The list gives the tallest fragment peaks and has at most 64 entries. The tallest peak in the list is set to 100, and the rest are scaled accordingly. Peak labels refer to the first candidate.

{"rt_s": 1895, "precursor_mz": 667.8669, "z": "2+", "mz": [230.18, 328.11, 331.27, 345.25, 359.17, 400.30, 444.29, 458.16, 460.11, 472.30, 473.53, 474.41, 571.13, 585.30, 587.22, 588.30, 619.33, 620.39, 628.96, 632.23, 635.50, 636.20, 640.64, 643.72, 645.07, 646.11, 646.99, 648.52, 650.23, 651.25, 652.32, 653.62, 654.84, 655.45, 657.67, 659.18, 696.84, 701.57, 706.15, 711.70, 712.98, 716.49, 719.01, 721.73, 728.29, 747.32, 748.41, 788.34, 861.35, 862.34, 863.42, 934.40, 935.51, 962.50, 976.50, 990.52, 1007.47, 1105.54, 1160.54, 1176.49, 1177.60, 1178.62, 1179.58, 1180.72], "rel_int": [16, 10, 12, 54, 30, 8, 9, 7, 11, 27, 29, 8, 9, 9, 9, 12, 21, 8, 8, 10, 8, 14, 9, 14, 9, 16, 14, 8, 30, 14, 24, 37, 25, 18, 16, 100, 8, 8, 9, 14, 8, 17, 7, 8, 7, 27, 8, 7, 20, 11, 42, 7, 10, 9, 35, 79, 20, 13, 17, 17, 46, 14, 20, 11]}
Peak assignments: 345.25 is y2 | 588.30 is y4 | 716.49 is y5 | 863.42 is y6 | 976.50 is y7 | 359.17 is b1 | 472.30 is b2 | 619.33 is b3 | 747.32 is b4 | 861.35 is b5 | 990.52 is b6 | 1160.54 is b7 | 331.27 is a1 | 444.29 is a2 | 962.50 is a6 | 659.18 is precursor-18^2 | 620.39 is b3+i | 748.41 is b4+i | 862.34 is b5+i
Peptide matches:
1. (tmt)-EIFQNEK(ac)R [secure, 99%]
Modified residues: a TMT 6/10/11-plex tag on the N-terminus and acetylation on K7
Elemental formula: C56[13C]4H96N15[15N]O18
Mass error: -0.0 ppm
Backbone bonds with an ion: 7 of 7
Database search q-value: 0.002
Protein match: NAD(P) transhydrogenase, mitochondrial (NNT, Q13423)
Protein positions: 64-71
Species: Homo sapiens
Measured neutral mass: 1333.719 Da
Stretches of unproven order: none

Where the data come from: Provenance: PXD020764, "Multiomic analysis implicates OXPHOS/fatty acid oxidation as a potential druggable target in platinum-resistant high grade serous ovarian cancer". The origin of the sample is Homo sapiens. Experimental condition: material: cells; health: high grade serous ovarian cancer; extract: acetyl-lysine peptide enrichment (acetylome); multiplexed conditions: cell line pairs (platinum-sensitive and resistant), carboplatin 8 h, 24 h or vehicle, plus bridge channel. Proteins were proteolysed with trypsin. Instrument: Orbitrap Fusion; fragmentation: CID. Low-resolution MS/MS; allow 0.5 m/z on fragment masses.